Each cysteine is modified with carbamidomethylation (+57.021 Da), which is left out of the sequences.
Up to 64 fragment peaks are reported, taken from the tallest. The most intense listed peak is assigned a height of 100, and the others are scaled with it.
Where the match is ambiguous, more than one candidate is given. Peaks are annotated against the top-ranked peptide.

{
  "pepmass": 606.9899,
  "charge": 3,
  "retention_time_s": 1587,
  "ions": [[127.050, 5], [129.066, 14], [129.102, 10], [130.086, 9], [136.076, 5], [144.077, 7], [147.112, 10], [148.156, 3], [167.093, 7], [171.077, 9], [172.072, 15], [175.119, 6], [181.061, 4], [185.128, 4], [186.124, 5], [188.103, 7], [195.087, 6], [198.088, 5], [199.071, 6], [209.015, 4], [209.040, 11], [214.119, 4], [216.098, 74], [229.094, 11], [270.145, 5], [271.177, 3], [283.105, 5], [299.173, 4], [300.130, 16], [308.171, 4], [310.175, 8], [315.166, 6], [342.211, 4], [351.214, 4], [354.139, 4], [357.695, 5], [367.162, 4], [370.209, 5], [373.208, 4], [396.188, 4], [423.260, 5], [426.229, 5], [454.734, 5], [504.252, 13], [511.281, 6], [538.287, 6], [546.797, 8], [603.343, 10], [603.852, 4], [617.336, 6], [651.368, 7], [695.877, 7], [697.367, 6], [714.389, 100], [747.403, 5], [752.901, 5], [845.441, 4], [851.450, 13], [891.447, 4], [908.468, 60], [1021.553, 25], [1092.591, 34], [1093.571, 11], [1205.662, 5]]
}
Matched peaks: 175.119 is y1; 504.252 is y6; 617.336 is y7; 714.389 is y8; 357.695 is y8²⁺; 851.450 is y9; 426.229 is y9²⁺; 908.468 is y10; 454.734 is y10²⁺; 1021.553 is y11; 511.281 is y11²⁺; 1092.591 is y12; 546.797 is y12²⁺; 1205.662 is y13; 603.343 is y13²⁺; 695.877 is y16²⁺; 752.901 is y17²⁺; 216.098 is b2; 315.166 is b3; 697.367 is y8-NH3; 891.447 is y10-NH3; 538.287 is y12-NH3²⁺; 198.088 is b2-H2O; 199.071 is b2-NH3; 188.103 is a2; 129.066 is int(GA); 144.077 is int(NG-CO); 167.093 is int(GH-CO); 172.072 is int(NG); 185.128 is int(AI); 186.124 is int(NV-CO); 195.087 is int(GH); 214.119 is int(NV); 229.094 is int(NGG); 299.173 is int(GGAI); 300.130 is int(NGGA); 308.171 is int(IGH)
ID: TNVNGGAIAIGHPLGASGGR (prob. 0.99)
Modified residues: none
Formula: C76H127N27O25
Backbone bonds with an ion: 12 of 19
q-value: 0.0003
Protein's organism: Trichuris suis

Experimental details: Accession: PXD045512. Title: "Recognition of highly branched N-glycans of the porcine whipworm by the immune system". The sample under study is from Trichuris suis. Proteolysis: trypsin. Instrument | Q Exactive.